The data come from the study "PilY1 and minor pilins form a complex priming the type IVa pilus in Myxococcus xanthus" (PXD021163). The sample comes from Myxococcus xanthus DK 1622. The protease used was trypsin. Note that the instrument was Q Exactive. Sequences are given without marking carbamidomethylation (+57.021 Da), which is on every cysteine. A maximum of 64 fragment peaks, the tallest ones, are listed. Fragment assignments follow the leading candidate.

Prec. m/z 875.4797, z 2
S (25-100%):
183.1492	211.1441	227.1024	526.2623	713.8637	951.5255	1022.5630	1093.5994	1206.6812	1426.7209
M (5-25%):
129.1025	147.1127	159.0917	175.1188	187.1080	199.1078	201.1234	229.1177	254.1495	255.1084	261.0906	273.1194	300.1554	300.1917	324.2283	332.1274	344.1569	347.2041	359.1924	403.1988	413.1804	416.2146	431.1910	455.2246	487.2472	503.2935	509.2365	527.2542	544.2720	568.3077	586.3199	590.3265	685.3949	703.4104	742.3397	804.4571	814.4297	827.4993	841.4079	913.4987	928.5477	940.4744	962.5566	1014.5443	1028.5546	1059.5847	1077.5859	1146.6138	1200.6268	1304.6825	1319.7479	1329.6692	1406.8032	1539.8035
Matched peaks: y1+ +R at 175.1188; y3+ +TA at 347.2041; y5+ +GV at 503.2935; y6+ +S at 590.3265; y7+ +L at 703.4104; y8+ +T at 804.4571; y9+ +F at 951.5255; y10+ +A at 1022.5630; y11+ +A at 1093.5994; y12+ +I at 1206.6812; y14+ +SL at 1406.8032; b3+ +ASN at 273.1194; b4+ +A at 344.1569; b5+ +S at 431.1910; b6+ +L at 544.2720; b14+ at 1304.6825; y7-H2O+ at 685.3949; b3-H2O+ at 255.1084; b5-H2O+ at 413.1804; b6-H2O+ at 526.2623; internal TLSG at 359.1924
Possible identities:
1. ASNASLIAAFTLSGVTAR - 0.99
Modifications: none
Monoisotopic mass: 1748.9421 Da
Intensity explained: 38%
Backbone bonds with an ion: 14 of 17
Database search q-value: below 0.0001
Protein: Pyruvate kinase (pyk, Q1CYU9)
Organism: Myxococcus xanthus
Stretches of unproven order: A1-N3, T16-A17